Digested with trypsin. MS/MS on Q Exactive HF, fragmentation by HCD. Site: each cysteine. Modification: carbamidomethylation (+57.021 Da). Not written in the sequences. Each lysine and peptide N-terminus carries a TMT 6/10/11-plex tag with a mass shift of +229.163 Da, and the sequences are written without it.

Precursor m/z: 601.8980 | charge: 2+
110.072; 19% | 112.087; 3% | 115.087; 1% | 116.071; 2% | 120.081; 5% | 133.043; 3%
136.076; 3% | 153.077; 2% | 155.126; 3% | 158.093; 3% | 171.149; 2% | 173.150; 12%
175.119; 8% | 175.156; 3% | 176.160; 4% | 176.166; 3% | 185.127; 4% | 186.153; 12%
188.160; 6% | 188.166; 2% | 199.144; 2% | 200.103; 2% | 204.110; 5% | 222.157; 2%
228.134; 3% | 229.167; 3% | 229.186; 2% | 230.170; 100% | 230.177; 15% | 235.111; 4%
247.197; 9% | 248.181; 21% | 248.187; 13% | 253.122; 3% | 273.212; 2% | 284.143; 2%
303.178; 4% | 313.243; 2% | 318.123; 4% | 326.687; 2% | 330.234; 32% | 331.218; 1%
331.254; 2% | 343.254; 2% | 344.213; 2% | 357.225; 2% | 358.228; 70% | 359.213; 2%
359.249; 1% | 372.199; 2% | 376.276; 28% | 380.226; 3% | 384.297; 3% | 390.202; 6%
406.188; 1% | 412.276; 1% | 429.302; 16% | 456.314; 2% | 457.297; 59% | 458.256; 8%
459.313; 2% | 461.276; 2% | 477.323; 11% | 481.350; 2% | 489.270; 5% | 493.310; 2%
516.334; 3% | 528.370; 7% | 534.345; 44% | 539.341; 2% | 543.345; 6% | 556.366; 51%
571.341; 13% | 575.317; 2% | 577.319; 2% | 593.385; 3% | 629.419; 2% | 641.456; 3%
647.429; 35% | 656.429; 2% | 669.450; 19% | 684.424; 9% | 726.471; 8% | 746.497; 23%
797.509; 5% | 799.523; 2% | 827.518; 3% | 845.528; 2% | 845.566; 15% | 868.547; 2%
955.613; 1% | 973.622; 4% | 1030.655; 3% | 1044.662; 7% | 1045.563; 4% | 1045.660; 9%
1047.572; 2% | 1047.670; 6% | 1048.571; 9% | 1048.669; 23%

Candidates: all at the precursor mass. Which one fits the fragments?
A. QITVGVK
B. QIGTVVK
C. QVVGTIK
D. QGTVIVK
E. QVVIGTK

E fits best.

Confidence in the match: 99%
Peaks accounted for: 376.276 -> y1 +K, 477.323 -> y2 +T, 534.345 -> y3 +G, 647.429 -> y4 +I, 746.497 -> y5 +V, 845.566 -> y6 +V, 358.228 -> b1 +Q, 457.297 -> b2 +V, 556.366 -> b3 +V, 669.450 -> b4 +I, 726.471 -> b5 +G, 827.518 -> b6 +T, 359.249 -> y1-NH3, 459.313 -> y2-H2O, 516.334 -> y3-H2O, 629.419 -> y4-H2O, 539.341 -> b3-NH3, 330.234 -> a1, 429.302 -> a2, 528.370 -> a3, 641.456 -> a4, 799.523 -> a6, 593.385 -> parent-NH3++, 171.149 -> int VV-CO, 199.144 -> int VV, 230.170 -> intact tag